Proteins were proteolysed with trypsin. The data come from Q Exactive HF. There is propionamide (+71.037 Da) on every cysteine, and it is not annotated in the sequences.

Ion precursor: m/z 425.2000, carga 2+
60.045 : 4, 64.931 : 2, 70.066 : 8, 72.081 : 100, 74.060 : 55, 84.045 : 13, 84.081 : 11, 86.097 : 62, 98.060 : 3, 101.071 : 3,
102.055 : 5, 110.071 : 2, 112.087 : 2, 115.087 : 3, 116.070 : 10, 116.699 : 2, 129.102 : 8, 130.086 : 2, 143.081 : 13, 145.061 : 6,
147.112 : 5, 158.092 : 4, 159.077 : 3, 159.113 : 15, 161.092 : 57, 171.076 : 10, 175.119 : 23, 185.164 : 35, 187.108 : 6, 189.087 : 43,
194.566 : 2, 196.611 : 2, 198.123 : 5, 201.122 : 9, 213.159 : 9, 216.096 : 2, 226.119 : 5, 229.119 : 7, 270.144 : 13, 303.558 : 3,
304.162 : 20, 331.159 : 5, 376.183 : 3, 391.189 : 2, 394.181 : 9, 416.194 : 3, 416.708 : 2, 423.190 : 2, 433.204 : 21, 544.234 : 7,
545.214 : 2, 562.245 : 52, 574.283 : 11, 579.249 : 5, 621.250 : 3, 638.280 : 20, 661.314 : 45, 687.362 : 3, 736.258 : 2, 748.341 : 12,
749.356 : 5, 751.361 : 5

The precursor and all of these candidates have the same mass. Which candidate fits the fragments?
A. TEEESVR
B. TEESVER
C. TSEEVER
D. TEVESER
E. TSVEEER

TSVEEER, listed as E. How many b and y ions does each candidate match? 2 for A, 3 for B, 6 for C, 4 for D and 8 for E.

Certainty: 99%
Fragment annotation: imm. S at 60.045; imm. V at 72.081; a1 at 74.060; imm. E-H2O at 84.045; imm. E at 102.055; imm. R-NH3 at 112.087; y1-NH3 at 158.092; internal-SV-CO at 159.113; a2 at 161.092; b2-H2O at 171.076; y1 at 175.119; internal-SV at 187.108; b2 at 189.087; internal-VE-CO at 201.122; internal-VE at 229.119; b3-H2O at 270.144; y2 at 304.162; y5++ at 331.159; precursor-H2O++ at 416.194; y3 at 433.204; y4-H2O at 544.234; y4-NH3 at 545.214; y4 at 562.245; y5 at 661.314; y6 at 748.341